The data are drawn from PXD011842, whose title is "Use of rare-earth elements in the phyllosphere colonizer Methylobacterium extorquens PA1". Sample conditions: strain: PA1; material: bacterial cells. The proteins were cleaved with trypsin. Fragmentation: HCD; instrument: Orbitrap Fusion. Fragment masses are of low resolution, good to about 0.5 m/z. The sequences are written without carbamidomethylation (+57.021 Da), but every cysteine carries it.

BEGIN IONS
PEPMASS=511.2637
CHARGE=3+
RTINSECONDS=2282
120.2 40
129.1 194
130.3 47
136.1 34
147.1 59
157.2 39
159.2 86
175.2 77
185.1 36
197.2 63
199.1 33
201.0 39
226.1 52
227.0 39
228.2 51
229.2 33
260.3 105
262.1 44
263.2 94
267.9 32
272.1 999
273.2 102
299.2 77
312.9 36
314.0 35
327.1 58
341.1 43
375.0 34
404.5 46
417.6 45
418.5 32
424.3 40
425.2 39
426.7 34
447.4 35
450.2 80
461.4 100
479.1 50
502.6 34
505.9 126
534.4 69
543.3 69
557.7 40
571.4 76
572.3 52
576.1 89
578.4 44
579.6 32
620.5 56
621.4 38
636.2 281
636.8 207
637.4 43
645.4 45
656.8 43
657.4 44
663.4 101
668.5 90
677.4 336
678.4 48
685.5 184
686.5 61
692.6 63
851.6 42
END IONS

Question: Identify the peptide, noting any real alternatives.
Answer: KVLTENPSEFDPR (0.99)

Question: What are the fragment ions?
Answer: 175.2 (y1) | 272.1 (y2) | 534.4 (y4) | 663.4 (y5) | 228.2 (b2) | 571.4 (b5) | 685.5 (b6) | 157.2 (y1-18) | 645.4 (y5-18) | 668.5 (b6-17) | 120.2 (imm. F) | 686.5 (b6+i)

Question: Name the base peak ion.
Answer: m/z 272.1 = y2; the last 2 residues (PR), charge 1+.

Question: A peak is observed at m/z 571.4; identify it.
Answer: m/z 571.4, ion b5, the first 5 residues (KVLTE), charge 1+.

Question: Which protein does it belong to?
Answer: Fructose-1,6-bisphosphate aldolase (fba, A0A1S1NYK5), residues 290 to 302.